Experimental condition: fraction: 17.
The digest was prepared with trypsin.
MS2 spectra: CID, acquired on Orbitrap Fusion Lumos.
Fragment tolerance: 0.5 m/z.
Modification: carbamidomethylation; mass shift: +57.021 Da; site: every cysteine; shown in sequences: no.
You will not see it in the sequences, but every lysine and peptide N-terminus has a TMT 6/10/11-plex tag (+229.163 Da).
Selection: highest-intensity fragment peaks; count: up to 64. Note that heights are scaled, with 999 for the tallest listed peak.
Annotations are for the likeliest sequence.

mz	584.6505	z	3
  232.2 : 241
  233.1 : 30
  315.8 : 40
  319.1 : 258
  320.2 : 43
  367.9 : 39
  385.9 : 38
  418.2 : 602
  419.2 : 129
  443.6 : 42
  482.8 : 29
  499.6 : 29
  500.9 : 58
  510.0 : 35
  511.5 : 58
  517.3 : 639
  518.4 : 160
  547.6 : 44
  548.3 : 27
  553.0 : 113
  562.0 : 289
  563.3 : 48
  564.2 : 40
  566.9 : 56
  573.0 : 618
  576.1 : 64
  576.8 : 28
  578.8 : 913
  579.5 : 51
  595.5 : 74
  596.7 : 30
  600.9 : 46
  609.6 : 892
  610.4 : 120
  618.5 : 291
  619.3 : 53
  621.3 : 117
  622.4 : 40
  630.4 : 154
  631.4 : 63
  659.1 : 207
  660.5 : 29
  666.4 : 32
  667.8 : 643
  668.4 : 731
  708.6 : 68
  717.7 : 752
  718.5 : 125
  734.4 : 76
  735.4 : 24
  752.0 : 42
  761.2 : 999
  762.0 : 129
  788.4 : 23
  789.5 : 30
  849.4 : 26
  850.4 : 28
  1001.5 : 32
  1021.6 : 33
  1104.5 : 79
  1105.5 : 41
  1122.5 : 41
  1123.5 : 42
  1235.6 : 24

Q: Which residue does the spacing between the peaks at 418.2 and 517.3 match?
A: A difference of 99.1 is observed; it matches valine (V), residue mass 99.1.

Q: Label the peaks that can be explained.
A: y2 (232.2), y3 (319.1), y4 (418.2), y5 (517.3), y6 (630.4), y6²⁺ (315.8), y8 (788.4), b3 (621.3), b4 (734.4), b5 (849.4), b7 (1021.6), b8 (1122.5), b8²⁺ (562.0), b9 (1235.6), b9²⁺ (618.5), b10²⁺ (667.8), b11²⁺ (717.7), b12²⁺ (761.2), b13²⁺ (789.5), y10-NH3 (1001.5), b8-H2O²⁺ (553.0), b9-H2O²⁺ (609.6), b10-H2O²⁺ (659.1), parent-H2O³⁺ (578.8), y4 isotope (419.2), y5 isotope (518.4), b3 isotope (622.4), y6 isotope (631.4), b4 isotope (735.4)

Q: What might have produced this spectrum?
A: DYLLDDGTLVVSGR, confident, 99%

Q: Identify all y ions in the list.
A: y2, y3, y4, y5, y6 and y8.

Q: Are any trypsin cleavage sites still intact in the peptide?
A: The peptide contains none.

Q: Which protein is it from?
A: Translation initiation factor eIF2 assembly protein (CDC123, O75794), residues 36 to 49.

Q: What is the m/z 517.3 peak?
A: m/z 517.3 is due to y5, that is, the last 5 residues (VVSGR), charge 1+.